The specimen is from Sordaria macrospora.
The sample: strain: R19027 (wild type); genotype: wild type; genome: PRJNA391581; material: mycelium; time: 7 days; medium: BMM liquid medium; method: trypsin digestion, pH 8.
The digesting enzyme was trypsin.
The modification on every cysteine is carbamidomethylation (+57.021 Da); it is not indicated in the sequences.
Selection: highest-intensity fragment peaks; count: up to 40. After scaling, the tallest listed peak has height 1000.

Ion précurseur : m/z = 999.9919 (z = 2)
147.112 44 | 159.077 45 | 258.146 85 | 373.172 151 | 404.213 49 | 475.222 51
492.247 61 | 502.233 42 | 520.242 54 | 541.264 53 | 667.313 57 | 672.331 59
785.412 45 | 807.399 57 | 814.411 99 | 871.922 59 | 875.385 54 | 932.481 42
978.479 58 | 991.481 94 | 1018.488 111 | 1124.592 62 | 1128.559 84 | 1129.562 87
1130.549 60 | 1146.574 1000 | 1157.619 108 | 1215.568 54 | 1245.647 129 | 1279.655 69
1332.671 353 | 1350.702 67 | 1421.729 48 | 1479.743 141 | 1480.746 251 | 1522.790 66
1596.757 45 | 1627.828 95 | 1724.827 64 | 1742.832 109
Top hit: TGVDFFSVPIELGPNGAEK and a sodium ion in place of a proton (+21.982 Da), position not fixed by the fragments (very likely)
Neutral mass: 1997.969 Da
Annotated peaks: 147.112 y1+; 404.213 y4+; 672.331 y7+; 785.412 y8+; 1146.574 y11+; 1245.647 y12+; 1332.671 y13+; 1479.743 y14+; 159.077 b2+; 258.146 b3+; 373.172 b4+; 520.242 b5+; 667.313 b6+; 1128.559 y11-H2O+; 1129.562 y11-NH3+; 1724.827 y16-NH3+; 502.233 b5-H2O+; 492.247 a5+; 991.481 parent-NH3++; 1480.746 y14+ 13C